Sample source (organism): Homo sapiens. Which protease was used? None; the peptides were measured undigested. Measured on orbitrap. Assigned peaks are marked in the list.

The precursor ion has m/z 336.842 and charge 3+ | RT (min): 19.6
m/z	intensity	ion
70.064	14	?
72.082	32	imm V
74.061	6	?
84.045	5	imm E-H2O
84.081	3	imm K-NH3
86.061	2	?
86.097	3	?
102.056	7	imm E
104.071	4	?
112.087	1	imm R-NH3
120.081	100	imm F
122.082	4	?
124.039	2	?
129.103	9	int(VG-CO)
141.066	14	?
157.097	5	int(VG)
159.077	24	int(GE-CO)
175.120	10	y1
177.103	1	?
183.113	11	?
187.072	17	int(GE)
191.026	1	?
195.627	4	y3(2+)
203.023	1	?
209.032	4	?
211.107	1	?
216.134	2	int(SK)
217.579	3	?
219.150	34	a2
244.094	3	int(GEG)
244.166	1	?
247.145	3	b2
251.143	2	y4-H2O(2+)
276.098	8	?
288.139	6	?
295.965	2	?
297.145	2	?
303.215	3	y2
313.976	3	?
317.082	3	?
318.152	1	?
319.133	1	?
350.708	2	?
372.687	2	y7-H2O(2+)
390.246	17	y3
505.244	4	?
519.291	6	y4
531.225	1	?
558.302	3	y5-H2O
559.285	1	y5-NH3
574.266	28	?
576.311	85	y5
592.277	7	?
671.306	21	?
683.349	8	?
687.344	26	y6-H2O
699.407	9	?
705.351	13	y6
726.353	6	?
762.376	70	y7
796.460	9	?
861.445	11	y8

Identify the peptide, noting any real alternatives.
* FVGEGESKR (99%)

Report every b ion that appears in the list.
b2.